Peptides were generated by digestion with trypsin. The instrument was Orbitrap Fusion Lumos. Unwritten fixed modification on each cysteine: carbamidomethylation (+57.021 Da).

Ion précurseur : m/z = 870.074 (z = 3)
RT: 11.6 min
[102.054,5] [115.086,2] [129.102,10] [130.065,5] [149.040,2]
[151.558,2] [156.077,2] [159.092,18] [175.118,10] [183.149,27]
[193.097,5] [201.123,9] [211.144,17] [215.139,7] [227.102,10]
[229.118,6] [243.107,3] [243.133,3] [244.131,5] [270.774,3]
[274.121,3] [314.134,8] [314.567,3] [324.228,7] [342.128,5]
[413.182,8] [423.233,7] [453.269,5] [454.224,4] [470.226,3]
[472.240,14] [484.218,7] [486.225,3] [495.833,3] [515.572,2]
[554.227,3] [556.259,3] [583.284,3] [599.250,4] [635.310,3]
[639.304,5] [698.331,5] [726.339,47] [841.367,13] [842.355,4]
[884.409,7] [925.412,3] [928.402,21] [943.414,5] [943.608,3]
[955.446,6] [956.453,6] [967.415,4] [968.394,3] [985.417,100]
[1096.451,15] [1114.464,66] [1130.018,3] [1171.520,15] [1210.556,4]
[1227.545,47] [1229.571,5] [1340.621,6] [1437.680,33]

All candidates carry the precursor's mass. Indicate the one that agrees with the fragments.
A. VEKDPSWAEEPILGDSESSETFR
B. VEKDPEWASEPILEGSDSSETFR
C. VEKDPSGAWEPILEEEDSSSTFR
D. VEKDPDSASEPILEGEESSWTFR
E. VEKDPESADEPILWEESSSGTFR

Which one? B, VEKDPEWASEPILEGSDSSETFR. How many b and y ions match? 11 for A, 17 for B, 5 for C, 6 for D and 6 for E.

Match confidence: 99%
Peak labels:
y9+	985.417
y10+	1114.464
y6+	726.339
y11+	1227.545
y13+	1437.680
int(PI-CO)	183.149
y8+	928.402
immonium W	159.092
int(PI)	211.144
b10+	1171.520
y10-H2O+	1096.451
b4+	472.240
y7+	841.367
y1+	175.118
int(PE)	227.102
a2+	201.123
int(SEP)	314.134
int(PEW)	413.182
y3+	423.233
b7+	884.409
int(PEWA)	484.218
int(LE-CO)	215.139
int(PIL)	324.228
b8+ isotope	956.453
b2+	229.118
b8+	955.446
y12+	1340.621
int(EPIL)	453.269
y5+	639.304
immonium E	102.054
int(DPE)	342.128
b6+	698.331
y9-H2O+	967.415
b4-H2O+	454.224
int(LE)	243.133
y9-NH3+	968.394
int(EKDP)	470.226